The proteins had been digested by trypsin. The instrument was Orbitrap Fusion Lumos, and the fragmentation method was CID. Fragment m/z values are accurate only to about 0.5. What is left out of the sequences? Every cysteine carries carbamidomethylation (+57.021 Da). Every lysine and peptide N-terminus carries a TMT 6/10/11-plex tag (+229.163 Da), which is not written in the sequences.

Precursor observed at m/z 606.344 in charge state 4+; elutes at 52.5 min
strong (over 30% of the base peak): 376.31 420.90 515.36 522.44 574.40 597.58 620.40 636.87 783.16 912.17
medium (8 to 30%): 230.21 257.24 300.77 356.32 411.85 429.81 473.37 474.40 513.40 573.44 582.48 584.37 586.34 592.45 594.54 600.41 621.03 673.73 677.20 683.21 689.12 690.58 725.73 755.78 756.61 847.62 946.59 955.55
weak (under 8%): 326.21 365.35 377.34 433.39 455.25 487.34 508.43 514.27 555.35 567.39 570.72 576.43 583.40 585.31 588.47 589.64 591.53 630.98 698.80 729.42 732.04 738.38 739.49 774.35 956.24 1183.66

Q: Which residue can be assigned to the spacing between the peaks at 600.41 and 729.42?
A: The step is 129.01; glutamate (E) has residue mass 129.04 and matches it.

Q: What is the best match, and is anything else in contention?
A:
* VADNGKPVPLDEESHK - 0.99

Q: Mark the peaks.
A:
257.24 → y2++
300.77 → y3++
365.35 → y4++
376.31 → y1
377.34 → y1 M+1
429.81 → y5++
513.40 → y2
514.27 → y2 M+1
515.36 → b3
522.44 → b6++
582.48 → y3-H2O
592.45 → y8++
600.41 → y3
620.40 → b8++
636.87 → y13+++
683.21 → b15+++
690.58 → y10++
725.73 → b10++
729.42 → y4
783.16 → b11++
847.62 → b12++
912.17 → b13++
955.55 → b14++ or y6-H2O
1183.66 → y8

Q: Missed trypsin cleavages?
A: There are none.

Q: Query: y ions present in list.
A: y1, y2, y3, y4, y5, y8, y10 and y13.

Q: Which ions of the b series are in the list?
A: b3, b6, b8, b10, b11, b12, b13 and b15.

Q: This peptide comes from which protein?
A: Pleiotropic regulator 1 (PLRG1, O43660), residues 26 to 41.